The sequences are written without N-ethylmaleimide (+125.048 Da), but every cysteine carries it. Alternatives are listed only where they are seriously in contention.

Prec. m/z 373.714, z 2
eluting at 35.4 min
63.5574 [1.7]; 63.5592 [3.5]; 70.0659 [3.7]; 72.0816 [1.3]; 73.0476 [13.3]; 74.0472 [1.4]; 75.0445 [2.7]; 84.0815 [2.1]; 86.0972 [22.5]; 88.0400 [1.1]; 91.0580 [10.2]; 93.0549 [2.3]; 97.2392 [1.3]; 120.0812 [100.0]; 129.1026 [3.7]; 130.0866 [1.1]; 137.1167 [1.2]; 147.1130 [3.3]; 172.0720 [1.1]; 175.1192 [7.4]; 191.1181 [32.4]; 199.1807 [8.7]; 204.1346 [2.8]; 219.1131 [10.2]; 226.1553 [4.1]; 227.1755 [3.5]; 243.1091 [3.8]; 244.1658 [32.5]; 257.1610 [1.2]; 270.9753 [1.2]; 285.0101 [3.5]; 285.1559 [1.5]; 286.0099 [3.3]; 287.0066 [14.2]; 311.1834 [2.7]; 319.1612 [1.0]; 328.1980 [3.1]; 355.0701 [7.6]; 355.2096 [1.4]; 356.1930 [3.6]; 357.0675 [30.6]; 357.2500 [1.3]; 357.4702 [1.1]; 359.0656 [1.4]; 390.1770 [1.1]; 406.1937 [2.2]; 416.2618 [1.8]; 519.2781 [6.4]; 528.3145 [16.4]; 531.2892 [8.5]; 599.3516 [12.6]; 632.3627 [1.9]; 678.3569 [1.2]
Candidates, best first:
* FAGNIPK [99%]
Modifications: none
Chemical formula: C35H55N9O9
Monoisotopic mass: 745.4123 Da
Matched intensity: 62%
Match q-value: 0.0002
Residues the ladder does not order: G3-N4
Fragment annotation:
mz,ion
147.1130,y1
244.1658,y2
357.2500,y3
528.3145,y5
599.3516,y6
219.1131,b2
390.1770,b4
129.1026,y1-H2O
130.0866,y1-NH3
226.1553,y2-H2O
191.1181,a2
172.0720,int. GN
243.1091,int. AGN
285.1559,int. GNI
356.1930,int. AGNI
70.0659,P immonium
84.0815,K-NH3 immonium
86.0972,L/I immonium
120.0812,F immonium

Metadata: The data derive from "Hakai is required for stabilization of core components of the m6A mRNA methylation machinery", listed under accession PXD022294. Sample: Drosophila melanogaster. Experimental condition: strain: S2R+; material: cells; silac mix: Hakai knockdown (heavy) vs lacZ control knockdown (light), forward. Proteins were digested with trypsin. Data were collected with HCD fragmentation on Q Exactive Plus.